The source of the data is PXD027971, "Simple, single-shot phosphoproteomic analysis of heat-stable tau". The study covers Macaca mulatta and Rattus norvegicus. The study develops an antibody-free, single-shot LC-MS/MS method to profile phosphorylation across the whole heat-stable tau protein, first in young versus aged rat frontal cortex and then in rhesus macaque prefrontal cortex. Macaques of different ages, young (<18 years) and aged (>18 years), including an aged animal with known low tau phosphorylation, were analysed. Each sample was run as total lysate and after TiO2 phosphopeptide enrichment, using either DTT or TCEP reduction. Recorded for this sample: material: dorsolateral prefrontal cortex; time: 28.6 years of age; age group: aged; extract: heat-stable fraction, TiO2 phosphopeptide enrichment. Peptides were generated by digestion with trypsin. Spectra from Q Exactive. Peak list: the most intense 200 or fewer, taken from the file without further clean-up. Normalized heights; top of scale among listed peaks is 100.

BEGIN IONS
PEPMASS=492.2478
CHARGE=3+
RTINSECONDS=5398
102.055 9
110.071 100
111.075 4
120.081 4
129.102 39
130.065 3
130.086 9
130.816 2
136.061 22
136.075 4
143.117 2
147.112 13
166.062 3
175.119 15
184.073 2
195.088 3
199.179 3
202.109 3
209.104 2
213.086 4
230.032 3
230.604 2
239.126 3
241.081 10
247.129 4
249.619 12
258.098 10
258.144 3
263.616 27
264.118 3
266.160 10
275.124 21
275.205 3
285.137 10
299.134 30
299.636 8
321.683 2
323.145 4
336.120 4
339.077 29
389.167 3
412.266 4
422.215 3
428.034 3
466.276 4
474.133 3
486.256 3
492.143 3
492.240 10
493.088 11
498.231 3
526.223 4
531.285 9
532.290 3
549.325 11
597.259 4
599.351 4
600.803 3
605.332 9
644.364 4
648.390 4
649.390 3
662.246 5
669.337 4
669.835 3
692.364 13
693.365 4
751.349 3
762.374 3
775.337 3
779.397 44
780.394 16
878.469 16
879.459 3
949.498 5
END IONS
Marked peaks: immonium H at 110.071, immonium H M+1 at 111.075, y1 at 175.119, b4(2+) at 195.088, internal-HA at 209.104, a2 at 247.129, internal-AVS at 258.144, b5(2+) at 263.616, b5(2+) M+1 at 264.118, b2 at 275.124, b6(2+) at 299.134, b6(2+) M+1 at 299.636, internal-GGHA at 323.145, b4 at 389.167, a5 at 498.231, b5 at 526.223, b6 at 597.259, y12(2+) at 600.803, y5 at 605.332, y13(2+) at 669.337, y13(2+) M+1 at 669.835, y6 at 692.364, y6 M+1 at 693.365, y7-NH3 at 762.374, y7 at 779.397, y7 M+1 at 780.394, y8 at 878.469, y9 at 949.498
Best hit: HHGGHAVSSSSQKR (99%)
Modified residues: none
Mass error: +2.1 ppm
Backbone bonds with an ion: 9 of 13
Measured neutral mass: 1473.722 Da
Order not shown by the fragments: S10-K13